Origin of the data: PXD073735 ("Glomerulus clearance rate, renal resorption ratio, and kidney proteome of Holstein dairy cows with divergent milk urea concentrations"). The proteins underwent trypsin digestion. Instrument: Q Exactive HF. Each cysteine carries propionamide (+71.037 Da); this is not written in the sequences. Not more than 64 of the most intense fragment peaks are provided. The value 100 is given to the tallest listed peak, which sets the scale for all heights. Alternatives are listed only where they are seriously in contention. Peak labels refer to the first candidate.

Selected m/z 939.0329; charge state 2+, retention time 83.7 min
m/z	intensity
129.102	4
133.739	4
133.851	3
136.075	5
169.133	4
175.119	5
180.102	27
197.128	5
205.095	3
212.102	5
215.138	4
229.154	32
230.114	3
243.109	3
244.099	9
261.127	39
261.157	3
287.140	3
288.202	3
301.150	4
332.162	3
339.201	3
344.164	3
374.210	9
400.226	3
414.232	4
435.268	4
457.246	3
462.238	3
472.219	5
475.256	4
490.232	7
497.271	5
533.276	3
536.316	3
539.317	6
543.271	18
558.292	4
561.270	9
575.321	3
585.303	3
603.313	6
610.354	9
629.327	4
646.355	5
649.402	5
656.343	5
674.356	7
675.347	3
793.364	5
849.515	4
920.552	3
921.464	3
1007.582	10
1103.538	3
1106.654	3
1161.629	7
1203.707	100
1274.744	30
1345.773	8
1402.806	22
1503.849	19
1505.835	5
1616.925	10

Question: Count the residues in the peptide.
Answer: Peptide length = 18 residues.

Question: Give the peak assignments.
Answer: y1+ at 175.119; b2-CH4SO+ at 197.128; internal-TGA-H2O at 212.102; internal-IT at 215.138; internal-TGA at 230.114; b2+ at 261.127; internal-FL at 261.157; y2+ at 288.202; internal-TGAA at 301.150; internal-AAPV at 339.201; b3+ at 374.210; y3+ at 435.268; b4-H2O+ at 457.246; b4+ at 475.256; y4+ at 536.316; b6-CH4SO+ at 539.317; a6+ at 575.321; b6-H2O+ at 585.303; b6+ at 603.313; b7-CH4SO+ at 610.354; a7+ at 646.355; y5+ at 649.402; b7-H2O+ at 656.343; b7+ at 674.356; y7+ at 849.515; y8+ at 920.552; y9+ at 1007.582; y10+ at 1106.654; y11+ at 1203.707; y12+ at 1274.744; y13+ at 1345.773; y14+ at 1402.806; y15+ at 1503.849; y16+ at 1616.925

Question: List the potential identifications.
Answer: LM[Oxidation]ITGAAPVSATVLTFLR, 99%

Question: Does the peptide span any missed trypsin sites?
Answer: No site was missed.

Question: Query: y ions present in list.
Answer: y1, y2, y3, y4, y5, y7, y8, y9, y10, y11, y12, y13, y14, y15 and y16.

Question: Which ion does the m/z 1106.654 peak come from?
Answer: m/z 1106.654 is labelled y10+, which refers to the last 10 residues (VSATVLTFLR), charge 1+.